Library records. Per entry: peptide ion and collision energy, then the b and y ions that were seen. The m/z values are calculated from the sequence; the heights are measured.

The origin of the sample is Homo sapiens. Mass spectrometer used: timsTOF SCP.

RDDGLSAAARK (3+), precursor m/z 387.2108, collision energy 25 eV
374.251 : 328 (y3+)
387.162 : 369 (b3+)
444.184 : 999 (b4+)
445.288 : 518 (y4+)
516.325 : 414 (y5+)
557.268 : 313 (b5+)
603.357 : 615 (y6+)
644.300 : 227 (b6+)

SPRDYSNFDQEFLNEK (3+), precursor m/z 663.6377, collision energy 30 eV
390.198 : 775 (y3+)
390.200 : 485 (y6++)
484.217 : 724 (b8++)
503.282 : 420 (y4+)
511.743 : 898 (y8++)
541.731 : 601 (b9++)
605.760 : 615 (b10++)
619.283 : 659 (b5+)
650.351 : 521 (y5+)
706.315 : 391 (b6+)
743.815 : 637 (b12++)
779.393 : 572 (y6+)
820.358 : 999 (b7+)
907.452 : 500 (y7+)
1022.479 : 138 (y8+)
1082.454 : 782 (b9+)
1210.512 : 470 (b10+)

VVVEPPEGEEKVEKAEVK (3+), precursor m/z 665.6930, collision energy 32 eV
427.255 : 347 (b4+)
687.859 : 946 (y12++)
736.386 : 447 (y13++)
784.912 : 999 (y14++)
802.467 : 294 (y7+)
849.433 : 568 (y15++)
875.449 : 473 (b16++)
898.967 : 568 (y16++)

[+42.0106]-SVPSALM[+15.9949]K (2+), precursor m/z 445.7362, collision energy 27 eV
326.171 : 689 (b3+)
407.232 : 737 (y3+)
478.269 : 413 (y4+)
565.301 : 999 (y5+)
662.354 : 462 (y6+)